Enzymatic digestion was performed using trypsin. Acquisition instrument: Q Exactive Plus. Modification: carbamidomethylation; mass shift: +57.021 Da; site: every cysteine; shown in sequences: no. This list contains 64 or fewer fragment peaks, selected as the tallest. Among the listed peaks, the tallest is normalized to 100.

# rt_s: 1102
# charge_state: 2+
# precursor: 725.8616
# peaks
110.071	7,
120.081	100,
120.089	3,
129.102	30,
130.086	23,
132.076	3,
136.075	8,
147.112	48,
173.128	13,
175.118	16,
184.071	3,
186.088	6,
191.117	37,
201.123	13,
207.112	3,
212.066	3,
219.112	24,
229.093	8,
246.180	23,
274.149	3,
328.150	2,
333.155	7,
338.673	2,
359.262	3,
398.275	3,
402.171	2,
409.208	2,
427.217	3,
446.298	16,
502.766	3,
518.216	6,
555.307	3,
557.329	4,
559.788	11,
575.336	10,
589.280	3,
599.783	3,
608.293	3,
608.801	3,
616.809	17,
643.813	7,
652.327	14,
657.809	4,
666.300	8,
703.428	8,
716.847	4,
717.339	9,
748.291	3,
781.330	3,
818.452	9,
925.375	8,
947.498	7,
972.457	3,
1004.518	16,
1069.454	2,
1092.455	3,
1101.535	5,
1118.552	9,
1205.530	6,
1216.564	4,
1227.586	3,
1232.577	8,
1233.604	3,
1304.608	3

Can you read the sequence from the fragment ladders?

A neutral mass of 1449.709 Da follows from the precursor at m/z 725.8616 with charge 2+.

The y ladder begins at 19.018 (water plus a proton) and is read from the C-terminus:
y1 147.112: +128.094 = K
y2 246.180: +99.068 = V
y3 359.262: +113.082 = L/I
y4 446.298: +87.036 = S
y5 575.336: +129.038 = E
y6 703.428: +128.092 = K
y7 818.452: +115.024 = D
y8 947.498: +129.046 = E
y9 1004.518: +57.020 = G
y10 1118.552: +114.034 = N
Spacing between the final y ion and MH+: 332.16 = unidentified residues

b series, read from the N-terminus, beginning at a proton (1.007):
b2 219.112: +218.105 = a mass that would fit A + F
b3 333.155: +114.043 = N
b? 748.291: +415.136 = unidentified residues
b? 1092.455: +344.164 = unidentified residues
b? 1205.530: +113.075 = L/I
b? 1304.608: +99.078 = V
Remaining mass between the last b ion and MH+ - H2O: 128.10 = K

These singly charged ions give only part of the sequence: <218.105>NNGEDKESLVK. Each L may be isoleucine.

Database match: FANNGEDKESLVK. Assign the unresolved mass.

218.105 = FA (calculated 218.106)
Calculated mass 1449.710 Da; observed 1449.709 Da.

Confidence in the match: high, 99%
Fragment assignments: 147.112 (y1), 246.180 (y2), 359.262 (y3), 446.298 (y4), 575.336 (y5), 703.428 (y6), 818.452 (y7), 947.498 (y8), 1004.518 (y9), 502.766 (y9²⁺), 1118.552 (y10), 559.788 (y10²⁺), 616.809 (y11²⁺), 652.327 (y12²⁺), 219.112 (b2), 333.155 (b3), 748.291 (b7), 1092.455 (b10), 1205.530 (b11), 1304.608 (b12), 129.102 (y1-H2O), 130.086 (y1-NH3), 557.329 (y5-H2O), 1101.535 (y10-NH3), 608.293 (y11-NH3²⁺), 643.813 (b12-H2O²⁺), 191.117 (a2), 716.847 (precursor-H2O²⁺), 717.339 (precursor-NH3²⁺), 173.128 (internal SL-CO), 186.088 (internal AN), 201.123 (internal SL), 229.093 (internal NN), 120.081 (imm. F)